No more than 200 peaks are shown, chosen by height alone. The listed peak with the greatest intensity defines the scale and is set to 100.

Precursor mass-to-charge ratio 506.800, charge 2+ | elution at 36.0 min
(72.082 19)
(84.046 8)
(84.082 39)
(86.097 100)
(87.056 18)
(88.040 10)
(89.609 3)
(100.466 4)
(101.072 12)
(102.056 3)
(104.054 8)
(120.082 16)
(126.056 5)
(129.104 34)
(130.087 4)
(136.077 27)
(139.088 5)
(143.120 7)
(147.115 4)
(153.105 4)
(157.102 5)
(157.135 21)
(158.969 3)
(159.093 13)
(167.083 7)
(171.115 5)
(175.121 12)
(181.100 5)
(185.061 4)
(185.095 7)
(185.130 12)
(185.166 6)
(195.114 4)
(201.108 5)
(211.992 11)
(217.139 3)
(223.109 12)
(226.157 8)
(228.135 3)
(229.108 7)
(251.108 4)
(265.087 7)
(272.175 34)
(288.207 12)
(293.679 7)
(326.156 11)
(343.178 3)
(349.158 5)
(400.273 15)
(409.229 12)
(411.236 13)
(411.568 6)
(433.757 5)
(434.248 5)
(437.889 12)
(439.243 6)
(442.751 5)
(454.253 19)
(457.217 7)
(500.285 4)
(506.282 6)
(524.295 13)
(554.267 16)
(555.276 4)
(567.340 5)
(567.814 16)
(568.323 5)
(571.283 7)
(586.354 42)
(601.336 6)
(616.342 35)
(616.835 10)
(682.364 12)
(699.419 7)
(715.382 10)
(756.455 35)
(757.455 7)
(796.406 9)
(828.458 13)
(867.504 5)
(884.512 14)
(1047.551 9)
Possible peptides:
1. AILNTPDLR (strong, 85%)
2. other (very weak, 15%)
Modified residues: none
Molecular formula: C44H77N13O14
Bonds covered: 6 of 8
Protein's organism: Homo sapiens
Measured neutral mass: 1011.585 Da
Termini: one end was not made by the enzyme
Order not shown by the fragments: A1-I2, P6-D7
Assignments:
ion	m/z
y1	175.121
y2	288.207
y4	500.285
y5	601.336
y6	715.382
y7	828.458
b2	185.130
a2	157.135
immonium L/I	86.097
immonium N	87.056
immonium D	88.040

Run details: Sampled organism(s): Homo sapiens. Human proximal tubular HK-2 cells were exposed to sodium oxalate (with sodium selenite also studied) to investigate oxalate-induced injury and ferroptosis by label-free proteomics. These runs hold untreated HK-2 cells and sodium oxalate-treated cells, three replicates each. Sample conditions: strain: HK-2; material: cells. Protein digestion was performed with trypsin. Acquisition details: instrument Q Exactive, fragmentation HCD.